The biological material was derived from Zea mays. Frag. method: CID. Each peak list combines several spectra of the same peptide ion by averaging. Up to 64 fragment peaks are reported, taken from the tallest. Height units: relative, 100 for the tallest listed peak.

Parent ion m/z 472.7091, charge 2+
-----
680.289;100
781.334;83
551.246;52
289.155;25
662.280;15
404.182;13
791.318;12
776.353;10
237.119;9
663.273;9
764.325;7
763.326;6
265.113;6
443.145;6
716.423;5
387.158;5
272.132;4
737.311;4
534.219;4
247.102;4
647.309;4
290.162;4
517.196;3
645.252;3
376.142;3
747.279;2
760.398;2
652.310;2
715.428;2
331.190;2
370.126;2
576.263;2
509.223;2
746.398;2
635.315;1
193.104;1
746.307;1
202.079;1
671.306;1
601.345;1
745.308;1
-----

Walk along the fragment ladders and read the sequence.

Neutral mass 943.404 Da (precursor m/z 472.7091, 2+).

y ladder, starting at 19.018 for water plus a proton, read from the C-terminus:
y2 289.155: +270.137 = a gap that may be N + R (this step gives no order)
y3 404.182: +115.027 = D
y4 551.246: +147.064 = F
y5 680.289: +129.043 = E
y6 781.334: +101.045 = T
Subtracting the last y ion from MH+: 163.08 = Y

Putting the steps together: YTEFD[270.137]. This is not a full sequence.

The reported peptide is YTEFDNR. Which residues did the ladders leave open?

- NR: calculated 270.144, observed 270.137
Calculated mass 943.404 Da; observed 943.404 Da.

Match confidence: secure
Peaks accounted for: 680.289 y5, 781.334 y6, 551.246 y4, 289.155 y2, 662.280 y5-H2O, 404.182 y3, 237.119 a2, 663.273 y5-H2O M+1, 763.326 y6-H2O, 265.113 b2, 387.158 y3-NH3, 272.132 y2-NH3, 534.219 y4-NH3, 247.102 b2-H2O, 290.162 y2 M+1, 376.142 b3-H2O